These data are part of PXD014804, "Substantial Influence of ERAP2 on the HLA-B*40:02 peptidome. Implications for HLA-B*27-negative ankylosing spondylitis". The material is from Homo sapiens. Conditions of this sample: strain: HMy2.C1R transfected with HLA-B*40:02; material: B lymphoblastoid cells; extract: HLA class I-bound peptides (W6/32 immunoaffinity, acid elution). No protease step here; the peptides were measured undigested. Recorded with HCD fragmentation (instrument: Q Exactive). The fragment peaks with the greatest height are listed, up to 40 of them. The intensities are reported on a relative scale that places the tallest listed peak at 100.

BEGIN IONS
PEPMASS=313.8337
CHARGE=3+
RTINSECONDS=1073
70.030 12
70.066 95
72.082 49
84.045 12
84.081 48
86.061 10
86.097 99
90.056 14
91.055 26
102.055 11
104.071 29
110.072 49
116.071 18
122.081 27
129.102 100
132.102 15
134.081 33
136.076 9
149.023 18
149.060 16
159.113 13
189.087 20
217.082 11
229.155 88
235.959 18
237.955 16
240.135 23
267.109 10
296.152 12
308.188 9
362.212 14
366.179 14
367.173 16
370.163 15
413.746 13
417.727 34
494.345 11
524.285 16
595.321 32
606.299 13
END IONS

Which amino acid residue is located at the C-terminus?
L/I, that is, leucine or isoleucine.

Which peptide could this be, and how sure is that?
SEKAGTHPL
Chance of being right: 0.99

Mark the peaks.
P immonium (70.07); E-H2O immonium (84.05); K-NH3 immonium (84.08); L/I immonium (86.10); E immonium (102.06); H immonium (110.07); y1 (132.10); a2 (189.09); b2 (217.08); y2 (229.16); y7++ (362.21); internal-AGTH (367.17); y8-H2O++ (417.73); y5 (524.29); y6 (595.32)

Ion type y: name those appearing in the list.
y1, y2, y5, y6 and y7.

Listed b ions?
b2.